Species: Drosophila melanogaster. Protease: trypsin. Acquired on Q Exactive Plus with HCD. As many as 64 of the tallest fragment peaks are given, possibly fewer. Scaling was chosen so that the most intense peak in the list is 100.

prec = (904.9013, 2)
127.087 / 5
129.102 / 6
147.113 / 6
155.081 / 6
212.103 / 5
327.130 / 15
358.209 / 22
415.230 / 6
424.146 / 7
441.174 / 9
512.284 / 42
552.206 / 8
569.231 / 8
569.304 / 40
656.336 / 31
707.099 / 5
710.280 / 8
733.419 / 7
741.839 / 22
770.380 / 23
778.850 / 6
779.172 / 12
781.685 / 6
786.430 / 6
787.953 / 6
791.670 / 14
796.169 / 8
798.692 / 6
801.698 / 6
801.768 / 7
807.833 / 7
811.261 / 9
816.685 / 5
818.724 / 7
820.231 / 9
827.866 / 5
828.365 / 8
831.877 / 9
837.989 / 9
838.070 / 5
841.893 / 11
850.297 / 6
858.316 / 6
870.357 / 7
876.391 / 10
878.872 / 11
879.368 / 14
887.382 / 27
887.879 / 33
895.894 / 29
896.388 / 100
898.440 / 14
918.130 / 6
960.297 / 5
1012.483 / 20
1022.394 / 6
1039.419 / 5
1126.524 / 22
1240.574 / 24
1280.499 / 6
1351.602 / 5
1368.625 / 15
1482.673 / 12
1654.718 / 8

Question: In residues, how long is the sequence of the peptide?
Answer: 18 residues in total.

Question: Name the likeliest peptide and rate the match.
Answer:
1) GPGN(+0.98)NQNNNQNSGPGPNK [secure, 98%]

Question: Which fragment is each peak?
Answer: {"y1": 147.113, "y3": 358.209, "y4": 415.230, "y5": 512.284, "y6": 569.304, "y7": 656.336, "y8": 770.380, "y9": 898.440, "y10": 1012.483, "y11": 1126.524, "y12": 1240.574, "y13": 1368.625, "y14": 1482.673, "y14²⁺": 741.839, "y16": 1654.718, "y16²⁺": 827.866, "y17²⁺": 876.391, "b2": 155.081, "b3": 212.103, "b4": 327.130, "b5": 441.174, "b6": 569.231, "b10": 1039.419, "y1-H2O": 129.102, "y13-NH3": 1351.602, "b5-NH3": 424.146, "b6-NH3": 552.206, "b10-NH3": 1022.394, "b13-NH3": 1280.499, "a2": 127.087, "precursor-H2O²⁺": 895.894, "precursor-NH3²⁺": 896.388, "y16²⁺ iso1": 828.365}

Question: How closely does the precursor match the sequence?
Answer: The deviation from the calculated m/z of 904.8990 is +2.6 ppm.